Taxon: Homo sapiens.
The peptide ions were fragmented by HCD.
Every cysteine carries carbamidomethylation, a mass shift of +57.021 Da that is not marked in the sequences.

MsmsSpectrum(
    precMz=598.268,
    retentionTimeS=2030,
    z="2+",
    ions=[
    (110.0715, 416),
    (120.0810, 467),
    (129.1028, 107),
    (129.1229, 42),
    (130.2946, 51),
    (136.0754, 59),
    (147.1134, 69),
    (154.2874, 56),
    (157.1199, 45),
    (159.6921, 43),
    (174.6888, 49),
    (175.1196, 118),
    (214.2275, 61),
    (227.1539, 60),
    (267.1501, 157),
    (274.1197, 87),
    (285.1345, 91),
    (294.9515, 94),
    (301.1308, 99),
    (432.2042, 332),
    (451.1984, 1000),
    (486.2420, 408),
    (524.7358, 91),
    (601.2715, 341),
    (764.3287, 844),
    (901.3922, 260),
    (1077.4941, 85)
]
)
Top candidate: FFHYDSHSR
How sure: high, 99%
PTMs: none | Elemental formula: C55H70N16O15 | Cleavages seen: 6 of 8 | Source protein: Sentrin-specific protease 8 (SENP8, Q96LD8) | Position in protein: 115-123 | Protein's organism: Homo sapiens | Neutral mass: 1194.521 Da | Stretches of unproven order: S6-S8
Labelled peaks: y7 2+ (451.1984), y6 (764.3287), imm F (120.0810), imm H (110.0715), y4 (486.2420), y5 (601.2715), b3 (432.2042), y7 (901.3922), a2 (267.1501), y1 (175.1196), internal-HY (301.1308), y8 2+ (524.7358), internal-FH (285.1345), imm Y (136.0754)